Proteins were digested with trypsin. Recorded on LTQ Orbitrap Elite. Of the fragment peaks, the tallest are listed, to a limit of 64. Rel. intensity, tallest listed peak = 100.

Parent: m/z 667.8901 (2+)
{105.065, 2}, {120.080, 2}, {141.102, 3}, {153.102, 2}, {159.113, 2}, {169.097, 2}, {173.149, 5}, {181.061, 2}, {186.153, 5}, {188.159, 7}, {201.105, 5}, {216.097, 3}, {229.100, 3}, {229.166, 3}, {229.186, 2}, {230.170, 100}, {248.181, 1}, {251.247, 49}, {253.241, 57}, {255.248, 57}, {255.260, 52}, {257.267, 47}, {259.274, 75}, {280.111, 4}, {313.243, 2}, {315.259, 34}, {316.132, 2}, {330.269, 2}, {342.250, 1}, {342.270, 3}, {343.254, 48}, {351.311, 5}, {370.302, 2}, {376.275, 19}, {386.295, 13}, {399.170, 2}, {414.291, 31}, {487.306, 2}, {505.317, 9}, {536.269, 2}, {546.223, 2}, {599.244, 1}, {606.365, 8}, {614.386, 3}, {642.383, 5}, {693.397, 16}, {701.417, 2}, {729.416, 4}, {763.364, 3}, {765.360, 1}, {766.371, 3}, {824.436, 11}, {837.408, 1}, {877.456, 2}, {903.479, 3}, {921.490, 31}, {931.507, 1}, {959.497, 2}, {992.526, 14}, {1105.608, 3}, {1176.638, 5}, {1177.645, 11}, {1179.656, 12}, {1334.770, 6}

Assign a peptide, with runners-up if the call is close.
  (tmt)-LAPMSTEK(tmt): very high

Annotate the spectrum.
[(230.170, "intact tag"), (315.259, "a1"), (316.132, "internal-PMS"), (343.254, "b1"), (376.275, "y1"), (386.295, "a2"), (414.291, "b2"), (487.306, "y2-H2O"), (505.317, "y2"), (546.223, "internal-PMSTE"), (606.365, "y3"), (614.386, "a4"), (642.383, "b4"), (693.397, "y4"), (701.417, "a5"), (729.416, "b5"), (824.436, "y5"), (903.479, "y6-H2O"), (921.490, "y6"), (931.507, "a7"), (959.497, "b7"), (992.526, "y7"), (1334.770, "prec")]

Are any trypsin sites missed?
It has none.

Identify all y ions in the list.
y1, y2, y3, y4, y5, y6 and y7.